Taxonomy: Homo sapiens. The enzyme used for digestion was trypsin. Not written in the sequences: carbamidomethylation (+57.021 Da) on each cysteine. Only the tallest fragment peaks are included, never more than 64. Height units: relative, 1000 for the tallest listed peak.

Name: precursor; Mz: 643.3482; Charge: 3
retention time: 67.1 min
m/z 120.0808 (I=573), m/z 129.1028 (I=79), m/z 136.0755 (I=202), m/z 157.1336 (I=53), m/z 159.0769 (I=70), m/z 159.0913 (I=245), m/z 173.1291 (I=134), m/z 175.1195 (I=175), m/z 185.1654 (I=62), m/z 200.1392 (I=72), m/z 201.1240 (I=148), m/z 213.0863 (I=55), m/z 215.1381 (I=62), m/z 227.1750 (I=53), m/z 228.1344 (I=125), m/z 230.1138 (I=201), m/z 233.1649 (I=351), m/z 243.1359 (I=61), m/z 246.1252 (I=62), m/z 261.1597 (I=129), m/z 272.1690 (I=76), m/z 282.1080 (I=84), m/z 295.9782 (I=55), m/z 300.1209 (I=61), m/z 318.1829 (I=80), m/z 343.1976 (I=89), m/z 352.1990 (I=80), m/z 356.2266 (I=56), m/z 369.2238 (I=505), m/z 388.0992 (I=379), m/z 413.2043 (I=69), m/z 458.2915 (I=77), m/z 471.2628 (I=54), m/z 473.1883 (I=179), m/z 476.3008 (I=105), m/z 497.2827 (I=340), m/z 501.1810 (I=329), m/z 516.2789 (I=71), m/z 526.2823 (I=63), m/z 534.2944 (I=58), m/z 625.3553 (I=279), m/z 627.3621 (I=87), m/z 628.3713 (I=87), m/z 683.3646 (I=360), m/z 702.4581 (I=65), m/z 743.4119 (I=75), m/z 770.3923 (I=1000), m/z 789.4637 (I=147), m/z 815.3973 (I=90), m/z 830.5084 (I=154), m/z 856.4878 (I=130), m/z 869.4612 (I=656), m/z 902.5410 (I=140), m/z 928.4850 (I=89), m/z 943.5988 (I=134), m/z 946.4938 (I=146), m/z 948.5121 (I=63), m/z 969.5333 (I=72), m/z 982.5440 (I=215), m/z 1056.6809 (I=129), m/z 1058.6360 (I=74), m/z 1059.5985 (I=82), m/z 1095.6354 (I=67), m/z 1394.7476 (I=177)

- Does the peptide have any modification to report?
  Yes; deamidation on N7.

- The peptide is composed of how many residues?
  A total of 17 residues.

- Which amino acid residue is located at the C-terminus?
  Arginine, R.

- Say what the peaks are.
  y(1) +R 175.1195, y(2) +P 272.1690, y(3) +P 369.2238, y(4) +Q 497.2827, y(5) +W 683.3646, y(6) +S 770.3923, y(7) +V 869.4612, y(8) +L 982.5440, y(9) +L 1095.6354, y(12) +PN[Deamidated]S 1394.7476, b(2) +FL 261.1597, b(5) +ATT 534.2944, b(9) 946.4938, y(3)-NH3 352.1990, b(5)-H2O 516.2789, b(8)-H2O 815.3973, b(9)-H2O 928.4850, a(2) 233.1649, internal SL-CO 173.1291, internal SL 201.1240, internal PN[Deamidated] 213.0863, internal LL 227.1750, internal PN[Deamidated]S-H2O 282.1080, internal PN[Deamidated]S 300.1209, internal PN[Deamidated]SL 413.2043, internal PN[Deamidated]SLLV 625.3553, immonium F 120.0808, immonium W 159.0913

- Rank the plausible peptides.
  FLATTPN[Deamidated]SLLVSWQPPR
Probability correct: 95%

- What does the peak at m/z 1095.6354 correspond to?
  The annotation at m/z 1095.6354 is y(9), which stands for the last 9 residues (LLVSWQPPR), charge 1+.

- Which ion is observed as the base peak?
  Ion: y(6). m/z: 770.3923. Corresponds to the last 6 residues (SWQPPR), charge 1+.

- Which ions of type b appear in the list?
  b2, b5 and b9.